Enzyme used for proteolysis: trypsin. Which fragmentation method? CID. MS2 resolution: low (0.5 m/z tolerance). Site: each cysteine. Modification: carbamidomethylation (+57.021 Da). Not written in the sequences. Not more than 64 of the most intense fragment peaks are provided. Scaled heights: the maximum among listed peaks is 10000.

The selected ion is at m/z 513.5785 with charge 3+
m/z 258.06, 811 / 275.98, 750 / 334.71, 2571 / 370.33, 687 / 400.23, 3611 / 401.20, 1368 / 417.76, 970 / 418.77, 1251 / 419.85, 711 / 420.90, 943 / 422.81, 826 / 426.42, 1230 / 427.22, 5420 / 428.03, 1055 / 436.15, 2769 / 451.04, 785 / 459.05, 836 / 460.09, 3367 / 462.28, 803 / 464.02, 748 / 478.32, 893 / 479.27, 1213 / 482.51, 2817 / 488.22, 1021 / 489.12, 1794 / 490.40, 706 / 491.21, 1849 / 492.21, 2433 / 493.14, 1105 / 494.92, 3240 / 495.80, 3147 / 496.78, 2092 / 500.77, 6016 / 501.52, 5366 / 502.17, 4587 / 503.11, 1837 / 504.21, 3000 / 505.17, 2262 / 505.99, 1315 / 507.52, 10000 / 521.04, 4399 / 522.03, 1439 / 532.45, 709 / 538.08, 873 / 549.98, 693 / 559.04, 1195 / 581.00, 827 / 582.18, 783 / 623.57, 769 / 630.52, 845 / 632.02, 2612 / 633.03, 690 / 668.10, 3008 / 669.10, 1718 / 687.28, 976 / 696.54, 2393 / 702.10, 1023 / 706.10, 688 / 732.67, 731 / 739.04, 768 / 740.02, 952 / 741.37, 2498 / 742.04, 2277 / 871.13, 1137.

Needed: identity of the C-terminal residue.
R, arginine.

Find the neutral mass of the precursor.
By the relation M = (m/z − 1.00728) × 3, M is 1537.714 Da.

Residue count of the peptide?
It contains 16 residues.

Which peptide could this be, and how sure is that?
KASNSAPGSAFGSDSR
Estimated confidence: 99%

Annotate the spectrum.
370.33: y7++, 427.22: b10-H2O++, 436.15: b10++, 464.02: y4+, 488.22: b5+, 491.21: y10++, 500.77: b11-H2O++, 507.52: precursor-H2O+++, 521.04: y5+, 522.03: y5+ isotope, 668.10: y6+, 669.10: y6+ isotope, 706.10: y15++

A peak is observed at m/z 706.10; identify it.
That peak, m/z 706.10, is y15++: the last 15 residues (ASNSAPGSAFGSDSR), charge 2+.

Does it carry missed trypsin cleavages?
1, located after K1.